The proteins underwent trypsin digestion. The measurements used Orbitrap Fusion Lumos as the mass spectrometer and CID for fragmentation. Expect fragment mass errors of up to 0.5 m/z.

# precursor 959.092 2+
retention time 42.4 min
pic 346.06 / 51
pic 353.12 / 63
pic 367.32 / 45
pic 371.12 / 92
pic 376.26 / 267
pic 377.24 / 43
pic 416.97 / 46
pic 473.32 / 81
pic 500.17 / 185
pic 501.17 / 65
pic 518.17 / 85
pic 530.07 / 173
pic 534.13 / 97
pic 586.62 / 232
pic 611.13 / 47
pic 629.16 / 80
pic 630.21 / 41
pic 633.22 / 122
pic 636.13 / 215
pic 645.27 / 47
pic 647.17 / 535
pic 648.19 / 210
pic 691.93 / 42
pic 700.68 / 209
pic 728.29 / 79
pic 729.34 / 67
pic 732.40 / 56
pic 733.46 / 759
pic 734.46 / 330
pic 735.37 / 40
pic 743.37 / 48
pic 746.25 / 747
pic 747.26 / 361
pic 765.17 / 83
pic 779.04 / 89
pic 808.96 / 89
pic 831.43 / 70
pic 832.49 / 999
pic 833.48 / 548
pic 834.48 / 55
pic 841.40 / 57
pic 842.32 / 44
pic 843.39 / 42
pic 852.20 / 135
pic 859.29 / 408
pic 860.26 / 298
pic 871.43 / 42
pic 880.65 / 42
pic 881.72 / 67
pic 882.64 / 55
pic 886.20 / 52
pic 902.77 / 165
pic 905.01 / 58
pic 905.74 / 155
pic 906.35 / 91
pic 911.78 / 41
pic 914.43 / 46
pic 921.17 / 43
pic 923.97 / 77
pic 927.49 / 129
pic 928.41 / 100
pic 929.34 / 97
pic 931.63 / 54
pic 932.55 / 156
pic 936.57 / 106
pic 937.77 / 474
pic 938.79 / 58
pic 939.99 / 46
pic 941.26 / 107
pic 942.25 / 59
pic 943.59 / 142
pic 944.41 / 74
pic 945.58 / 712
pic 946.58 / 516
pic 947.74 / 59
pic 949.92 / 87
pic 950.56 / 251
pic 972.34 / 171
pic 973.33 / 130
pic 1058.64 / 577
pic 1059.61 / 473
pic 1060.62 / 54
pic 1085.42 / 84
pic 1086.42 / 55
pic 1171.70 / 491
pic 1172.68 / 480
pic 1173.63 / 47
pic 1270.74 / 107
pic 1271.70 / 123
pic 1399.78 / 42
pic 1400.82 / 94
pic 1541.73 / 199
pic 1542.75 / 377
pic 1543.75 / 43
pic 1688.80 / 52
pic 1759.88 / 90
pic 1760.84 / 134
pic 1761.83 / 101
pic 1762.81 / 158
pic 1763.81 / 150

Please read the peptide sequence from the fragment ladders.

With a charge of 2+, the precursor at m/z 959.092 amounts to 1916.169 Da as a neutral molecule.

Reading from the C-terminal end, the y series starts at water plus a proton (19.018):
y1 376.26: +357.24 = K(+229.16)
y2 733.46: +357.20 = K(+229.16)
y3 832.49: +99.03 = V
y4 945.58: +113.09 = L/I
y5 1058.64: +113.06 = L/I
y6 1171.70: +113.06 = L/I
y7 1270.74: +99.04 = V
y8 1399.78: +129.04 = E
The gap from the last y ion to the whole peptide (MH+) is 517.40, which corresponds to a gap that could be C(+57.02) + K(+229.16)

b ions, from the N-terminus, starting at a proton (1.007):
b 518.17: +517.16 = a gap that could be C(+57.02) + K(+229.16)
b 647.17: +129.00 = E
b 746.25: +99.08 = V
b 859.29: +113.04 = L/I
b 972.34: +113.05 = L/I
b 1085.42: +113.08 = L/I
b 1541.73: +456.31 = a gap that could be K(+229.16) + V
(MH+ - H2O) less the final b ion: 357.44 = K(+229.16)

Partial sequence: <517.16>EVLLLVK[+229.1629]K[+229.1629]. Mass does not tell L from I, so L stands for either.

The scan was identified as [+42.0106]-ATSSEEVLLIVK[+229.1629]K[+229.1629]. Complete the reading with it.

[+42.0106]-ATSSE weighs 517.202, for the gap of 517.16.
Calculated mass 1916.160 Da; observed 1916.169 Da.

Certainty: 99%
Fragment assignments: 371.12: b4-H2O; 376.26: y1; 377.24: y1 M+1; 500.17: b5-H2O; 501.17: b5-H2O M+1; 518.17: b5; 586.62: y6(2+); 629.16: b6-H2O; 630.21: b6-H2O M+1; 636.13: y7(2+); 647.17: b6; 648.19: b6 M+1; 700.68: y8(2+); 728.29: b7-H2O; 733.46: y2; 734.46: y2 M+1; 746.25: b7; 747.26: b7 M+1; 765.17: y9(2+); 808.96: y10(2+); 832.49: y3; 833.48: y3 M+1; 841.40: b8-H2O; 852.20: y11(2+); 859.29: b8; 902.77: y12(2+); 927.49: y4-H2O; 945.58: y4; 946.58: y4 M+1; 949.92: prec-H2O(2+); 972.34: b9; 973.33: b9 M+1; 1058.64: y5; 1059.61: y5 M+1; 1085.42: b10; 1086.42: b10 M+1; 1171.70: y6; 1270.74: y7; 1399.78: y8; 1541.73: b12